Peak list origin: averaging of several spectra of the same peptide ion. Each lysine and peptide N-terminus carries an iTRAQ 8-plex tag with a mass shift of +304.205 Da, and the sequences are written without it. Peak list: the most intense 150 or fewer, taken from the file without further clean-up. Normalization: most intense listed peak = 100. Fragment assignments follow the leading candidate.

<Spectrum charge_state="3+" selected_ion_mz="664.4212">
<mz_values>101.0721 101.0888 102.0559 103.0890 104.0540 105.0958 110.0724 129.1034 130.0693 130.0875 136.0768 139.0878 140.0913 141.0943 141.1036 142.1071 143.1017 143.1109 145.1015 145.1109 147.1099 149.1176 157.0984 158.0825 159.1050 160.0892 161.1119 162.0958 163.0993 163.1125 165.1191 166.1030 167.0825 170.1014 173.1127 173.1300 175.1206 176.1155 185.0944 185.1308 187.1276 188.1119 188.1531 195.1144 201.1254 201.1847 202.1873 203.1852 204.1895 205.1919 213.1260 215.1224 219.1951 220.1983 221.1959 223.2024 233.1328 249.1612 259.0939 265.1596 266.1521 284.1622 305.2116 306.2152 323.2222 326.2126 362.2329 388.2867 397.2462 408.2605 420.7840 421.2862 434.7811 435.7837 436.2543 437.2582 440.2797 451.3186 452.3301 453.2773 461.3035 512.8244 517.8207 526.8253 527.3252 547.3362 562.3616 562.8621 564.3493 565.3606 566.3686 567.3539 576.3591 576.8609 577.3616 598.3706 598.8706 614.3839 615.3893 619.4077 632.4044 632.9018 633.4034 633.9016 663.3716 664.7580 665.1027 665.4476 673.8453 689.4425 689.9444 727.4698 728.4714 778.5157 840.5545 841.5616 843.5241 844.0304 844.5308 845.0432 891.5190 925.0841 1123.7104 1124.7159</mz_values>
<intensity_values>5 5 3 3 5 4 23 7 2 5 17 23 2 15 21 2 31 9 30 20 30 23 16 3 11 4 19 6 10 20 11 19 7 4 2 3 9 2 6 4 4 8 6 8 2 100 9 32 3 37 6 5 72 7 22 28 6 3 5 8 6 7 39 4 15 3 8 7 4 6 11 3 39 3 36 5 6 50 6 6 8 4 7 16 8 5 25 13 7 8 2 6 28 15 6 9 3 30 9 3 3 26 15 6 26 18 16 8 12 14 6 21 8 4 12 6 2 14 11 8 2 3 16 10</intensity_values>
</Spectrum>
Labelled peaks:
M immonium: 104.05
Y immonium: 136.08
PSV-H2O internal: 266.15
PSV internal: 284.16
whole tag: 305.21
whole tag M+1: 306.22
PSVI internal: 397.25
a1: 408.26
y4++: 420.78
y4++ M+1: 421.29
b2++: 434.78
b1: 436.25
b1 M+1: 437.26
y1: 451.32
y1 M+1: 452.33
b4-H2O++: 517.82
b4++: 526.83
b4++ M+1: 527.33
y7++: 562.36
y7++ M+1: 562.86
b5-H2O++: 567.35
b5++: 576.36
b5++ M+1: 576.86
b5++ M+2: 577.36
y2: 614.38
y2 M+1: 615.39
b6++: 632.90
b6++ M+1: 633.40
b6++ M+2: 633.90
b7++: 689.44
b7++ M+1: 689.94
y3: 727.47
y3 M+1: 728.47
y8++: 778.52
y4: 840.55
y4 M+1: 841.56
y7: 1123.71
y7 M+1: 1124.72
Interpretation: MKPSVILYK, very strong
PTMs: only the fixed ones; Elemental formula: C72[13C]21H159N20[15N]3O21S; Backbone bonds with an ion: 7 of 8; Source protein: Glyoxylate/hydroxypyruvate reductase B (ghrB, P37666); Position in protein: 1-9; Species: Escherichia coli; Residues whose order the peaks leave open: P3-S4

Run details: Organism(s): Escherichia coli. The method of fragmentation was HCD.